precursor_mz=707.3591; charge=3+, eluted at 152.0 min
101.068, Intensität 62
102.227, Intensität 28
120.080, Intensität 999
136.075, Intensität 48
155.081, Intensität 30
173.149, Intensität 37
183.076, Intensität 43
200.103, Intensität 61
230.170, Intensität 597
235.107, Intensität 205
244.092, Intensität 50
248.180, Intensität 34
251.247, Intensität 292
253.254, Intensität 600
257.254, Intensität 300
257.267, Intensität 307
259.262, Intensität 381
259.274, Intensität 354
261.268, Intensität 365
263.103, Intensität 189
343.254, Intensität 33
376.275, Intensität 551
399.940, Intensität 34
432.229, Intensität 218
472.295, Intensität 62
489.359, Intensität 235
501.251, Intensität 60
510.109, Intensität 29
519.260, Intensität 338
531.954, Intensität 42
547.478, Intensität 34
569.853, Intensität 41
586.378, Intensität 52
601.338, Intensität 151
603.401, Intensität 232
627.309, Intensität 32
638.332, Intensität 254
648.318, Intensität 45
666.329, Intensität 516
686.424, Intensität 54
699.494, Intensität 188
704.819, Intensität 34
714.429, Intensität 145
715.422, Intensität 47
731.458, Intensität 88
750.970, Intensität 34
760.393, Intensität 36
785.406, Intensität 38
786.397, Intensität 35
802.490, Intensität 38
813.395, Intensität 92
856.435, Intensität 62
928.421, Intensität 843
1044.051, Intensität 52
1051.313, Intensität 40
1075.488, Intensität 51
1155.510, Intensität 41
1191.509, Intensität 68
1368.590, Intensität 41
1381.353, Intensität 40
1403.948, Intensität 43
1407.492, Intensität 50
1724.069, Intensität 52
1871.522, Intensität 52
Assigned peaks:
  376.275 y1
  489.359 y2
  603.401 y3
  731.458 y4
  802.490 y5
  432.229 b2
  519.260 b3
  666.329 b4
  813.395 b5
  928.421 b6
  1075.488 b7
  586.378 y3-NH3
  714.429 y4-NH3
  501.251 b3-H2O
  648.318 b4-H2O
  638.332 a4
  785.406 a5
  200.103 QA internal
  235.107 SF internal
  244.092 DQ internal
  263.103 FD internal
  120.080 immonium F
  230.170 cleaved tag
First choice: (+229.16)-SDSFFDFDQAQNIK(+229.16)
Estimated confidence: 99%
Monoisotopic mass: 2119.0628 Da
Cleavages seen: 11 of 13
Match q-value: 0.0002
From protein: Translocation protein SEC63 (MGAL_10B074798, A0A8B6FRU4)
Position in protein: 724-737
Protein's organism: Mytilus galloprovincialis
Precursor neutral mass: 2119.055 Da
Order not shown by the fragments: S1-D2, D8-Q9

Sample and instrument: Organism(s): Mytilus galloprovincialis. Experimental condition: material: oocytes; multiplexed conditions: seawater control, DMSO 1.5 M, ethylene glycol 1.5 M, each cryoprotectant with flash freezing or monitored slow freezing; fraction: 5. The peptides come from proteins digested with trypsin. MS/MS acquired on LTQ Orbitrap Elite.